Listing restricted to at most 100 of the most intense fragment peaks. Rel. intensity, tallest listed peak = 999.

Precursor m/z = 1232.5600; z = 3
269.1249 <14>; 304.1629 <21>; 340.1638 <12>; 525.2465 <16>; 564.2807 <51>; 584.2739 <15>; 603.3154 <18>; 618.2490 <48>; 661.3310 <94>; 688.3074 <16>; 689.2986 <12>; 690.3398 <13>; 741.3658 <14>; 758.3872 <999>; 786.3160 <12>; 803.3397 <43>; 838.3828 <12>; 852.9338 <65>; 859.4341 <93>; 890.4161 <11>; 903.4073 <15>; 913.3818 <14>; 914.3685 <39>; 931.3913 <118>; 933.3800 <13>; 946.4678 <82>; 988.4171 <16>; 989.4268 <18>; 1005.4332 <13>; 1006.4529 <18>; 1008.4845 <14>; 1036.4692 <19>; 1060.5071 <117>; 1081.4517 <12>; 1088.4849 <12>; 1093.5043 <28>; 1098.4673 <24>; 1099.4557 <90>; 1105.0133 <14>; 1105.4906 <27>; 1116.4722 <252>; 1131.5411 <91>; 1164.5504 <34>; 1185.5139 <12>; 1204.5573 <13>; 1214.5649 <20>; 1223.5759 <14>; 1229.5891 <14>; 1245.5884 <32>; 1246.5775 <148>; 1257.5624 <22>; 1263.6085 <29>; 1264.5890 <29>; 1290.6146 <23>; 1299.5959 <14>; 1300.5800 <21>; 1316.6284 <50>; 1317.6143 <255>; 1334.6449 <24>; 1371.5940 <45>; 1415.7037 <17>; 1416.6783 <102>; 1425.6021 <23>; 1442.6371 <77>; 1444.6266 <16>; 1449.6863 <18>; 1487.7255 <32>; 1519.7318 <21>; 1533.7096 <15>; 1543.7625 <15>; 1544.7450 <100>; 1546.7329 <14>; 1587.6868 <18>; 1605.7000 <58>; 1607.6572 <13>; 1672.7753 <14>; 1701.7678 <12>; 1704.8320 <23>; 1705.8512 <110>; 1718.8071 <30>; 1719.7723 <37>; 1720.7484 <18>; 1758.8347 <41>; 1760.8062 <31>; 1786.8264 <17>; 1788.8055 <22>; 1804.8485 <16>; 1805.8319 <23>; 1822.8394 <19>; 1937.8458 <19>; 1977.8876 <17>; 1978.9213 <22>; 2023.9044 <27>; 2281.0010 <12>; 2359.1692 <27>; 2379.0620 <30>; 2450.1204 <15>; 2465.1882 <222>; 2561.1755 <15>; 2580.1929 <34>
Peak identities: 269.1249 -> internal-PGN, 304.1629 -> y2, 340.1638 -> b4, 525.2465 -> b6, 564.2807 -> y4, 584.2739 -> internal-PPPYE, 603.3154 -> internal-PSAAYL, 661.3310 -> y5, 688.3074 -> b7, 741.3658 -> y6-NH3, 758.3872 -> y6, 786.3160 -> b8-NH3, 803.3397 -> b8, 859.4341 -> y7, 913.3818 -> b10-H2O, 914.3685 -> b10-NH3, 931.3913 -> b10, 946.4678 -> y8, 988.4171 -> b11, 989.4268 -> b11 iso1, 1060.5071 -> y9, 1088.4849 -> a12, 1098.4673 -> b12-H2O, 1099.4557 -> b12-NH3, 1116.4722 -> b12, 1131.5411 -> y10, 1246.5775 -> y11, 1290.6146 -> y25++, 1299.5959 -> y12-H2O, 1300.5800 -> b14, 1317.6143 -> y12, 1371.5940 -> b15, 1416.6783 -> y13, 1425.6021 -> b16-NH3, 1442.6371 -> b16, 1487.7255 -> y14, 1544.7450 -> y15, 1587.6868 -> b17-H2O, 1605.7000 -> b17, 1672.7753 -> y16, 1701.7678 -> b18-NH3, 1718.8071 -> b18, 1788.8055 -> b19-NH3, 1805.8319 -> b19, 1977.8876 -> y19, 2023.9044 -> b21, 2379.0620 -> b25, 2450.1204 -> b26, 2465.1882 -> y24-H2O, 2580.1929 -> y25
Suggested sequence: GQPGNAYDGAGQPSAAYLSMSQGAVAN[Deamidated]ANSTPPPYER - 98%
PTMs: deamidation on N27
Calculated monoisotopic mass: 3694.6594 Da
Share of listed intensity explained: 76%
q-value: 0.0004
Source protein: RNA-binding protein 14 (RBM14, Q96PK6)
Protein positions: 542-578
Taxon: Homo sapiens
Measured neutral mass: 3694.658 Da

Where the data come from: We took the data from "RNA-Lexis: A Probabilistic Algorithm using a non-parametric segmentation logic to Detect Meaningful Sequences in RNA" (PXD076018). This sample is of Homo sapiens origin. The protease here was trypsin. Measured on Orbitrap Exploris 480. Fragment peaks have been charge-reduced to 1+ wherever their charge could be determined.